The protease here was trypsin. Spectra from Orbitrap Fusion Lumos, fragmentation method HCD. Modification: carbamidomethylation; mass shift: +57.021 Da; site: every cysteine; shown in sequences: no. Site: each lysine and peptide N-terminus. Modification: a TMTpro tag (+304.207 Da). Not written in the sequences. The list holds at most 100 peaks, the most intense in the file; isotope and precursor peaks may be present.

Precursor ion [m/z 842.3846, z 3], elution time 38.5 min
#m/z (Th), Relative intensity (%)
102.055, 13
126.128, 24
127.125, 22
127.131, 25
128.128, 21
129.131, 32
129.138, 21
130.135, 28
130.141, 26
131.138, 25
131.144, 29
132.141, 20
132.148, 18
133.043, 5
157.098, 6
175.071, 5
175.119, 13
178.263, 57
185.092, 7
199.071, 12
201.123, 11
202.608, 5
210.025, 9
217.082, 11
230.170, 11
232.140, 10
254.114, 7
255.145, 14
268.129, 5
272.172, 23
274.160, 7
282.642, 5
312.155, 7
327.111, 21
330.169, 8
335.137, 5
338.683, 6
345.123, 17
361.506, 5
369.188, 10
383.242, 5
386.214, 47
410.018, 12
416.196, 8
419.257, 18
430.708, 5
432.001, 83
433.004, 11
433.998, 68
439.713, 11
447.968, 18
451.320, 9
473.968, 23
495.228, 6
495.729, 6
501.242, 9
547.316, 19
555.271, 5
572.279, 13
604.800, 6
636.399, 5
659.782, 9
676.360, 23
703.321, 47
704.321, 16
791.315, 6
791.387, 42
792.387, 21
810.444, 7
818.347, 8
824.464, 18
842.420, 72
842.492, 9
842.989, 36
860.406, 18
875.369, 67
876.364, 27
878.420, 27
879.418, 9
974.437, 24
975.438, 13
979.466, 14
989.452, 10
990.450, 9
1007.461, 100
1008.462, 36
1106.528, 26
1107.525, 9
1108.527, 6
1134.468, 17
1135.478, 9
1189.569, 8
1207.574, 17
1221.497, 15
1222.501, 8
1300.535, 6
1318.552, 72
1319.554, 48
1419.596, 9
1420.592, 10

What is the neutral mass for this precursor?
Computed: 2524.132 Da. Method: (m/z − 1.00728) × 3.

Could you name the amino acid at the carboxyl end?
Arginine [R].

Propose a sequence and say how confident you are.
* NQEDSEVTPSCVGDMADNPR	0.90

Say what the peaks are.
1007.461,b6
1318.552,y12
875.369,y8
1319.554,y12 isotope
703.321,y6
386.214,y3
791.387,b4
1008.462,b6 isotope
129.131,reporter ion
131.144,reporter ion
130.135,reporter ion
876.364,y8 isotope
878.420,b5
130.141,reporter ion
1106.528,b7
131.138,reporter ion
127.131,reporter ion
974.437,y9
126.128,reporter ion
676.360,b3
272.172,y2
127.125,reporter ion
327.111,internal PSC-H2O
792.387,b4 isotope
128.128,reporter ion
129.138,reporter ion
132.141,reporter ion
547.316,b2
132.148,reporter ion
860.406,b5-H2O
419.257,b1
1134.468,y10
1207.574,b8
345.123,internal PSC
704.321,y6 isotope
1221.497,y11
979.466,a6
255.145,y2-NH3
975.438,y9 isotope
572.279,y5
102.055,immonium E
175.119,y1
199.071,internal SE-H2O
201.123,internal VT
217.082,internal SE
989.452,b6-H2O
1420.592,y13 isotope
369.188,y3-NH3
990.450,b6-H2O isotope
879.418,b5 isotope
1107.525,b7 isotope
1419.596,y13
1135.478,y10 isotope
659.782,y12 2+
501.242,y4
1189.569,b8-H2O
1222.501,y11 isotope
818.347,y7
185.092,internal PS
1300.535,y12-H2O
1108.527,b7 2nd isotope
157.098,internal VG
133.043,immonium C(cam)

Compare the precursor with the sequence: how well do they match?
Against the calculated m/z of 842.3783, the error is +7.5 ppm.

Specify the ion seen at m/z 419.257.
It is b1 at m/z 419.257: the first residue (N), charge 1+.

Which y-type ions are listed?
y1, y2, y3, y4, y5, y6, y7, y8, y9, y10, y11, y12 and y13.

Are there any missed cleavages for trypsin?
No, none.